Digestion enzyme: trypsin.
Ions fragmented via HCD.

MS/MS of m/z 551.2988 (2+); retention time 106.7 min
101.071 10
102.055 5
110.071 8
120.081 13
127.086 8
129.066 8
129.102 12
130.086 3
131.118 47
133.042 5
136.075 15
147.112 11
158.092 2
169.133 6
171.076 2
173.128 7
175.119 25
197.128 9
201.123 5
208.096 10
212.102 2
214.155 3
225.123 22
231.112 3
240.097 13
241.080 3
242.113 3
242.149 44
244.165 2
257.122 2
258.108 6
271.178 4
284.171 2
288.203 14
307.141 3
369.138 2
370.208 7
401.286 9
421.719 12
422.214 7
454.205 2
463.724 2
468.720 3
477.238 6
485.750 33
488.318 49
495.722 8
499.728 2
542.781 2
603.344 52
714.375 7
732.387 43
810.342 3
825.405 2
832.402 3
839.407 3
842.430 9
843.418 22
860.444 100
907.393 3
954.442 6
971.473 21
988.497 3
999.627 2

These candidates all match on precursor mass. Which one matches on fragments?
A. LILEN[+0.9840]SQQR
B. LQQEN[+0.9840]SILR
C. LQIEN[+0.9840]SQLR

Select B (LQQEN[+0.9840]SILR).

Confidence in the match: confident, 99%
Fragment ions: 101.071 [imm. Q] | 102.055 [imm. E] | 158.092 [y1-NH3] | 173.128 [internal SI-CO] | 175.119 [y1] | 201.123 [internal SI] | 214.155 [a2] | 225.123 [b2-NH3] | 240.097 [internal QE-H2O] | 242.149 [b2] | 257.122 [internal QQ] | 258.108 [internal QE] | 271.178 [y2-NH3] | 288.203 [y2] | 370.208 [b3] | 401.286 [y3] | 421.719 [y7-H2O++] | 422.214 [y7-NH3++] | 485.750 [y8-H2O++] | 488.318 [y4] | 542.781 [precursor-NH3++] | 603.344 [y5] | 714.375 [y6-H2O] | 732.387 [y6] | 842.430 [y7-H2O] | 843.418 [y7-NH3] | 860.444 [y7] | 971.473 [y8-NH3] | 988.497 [y8]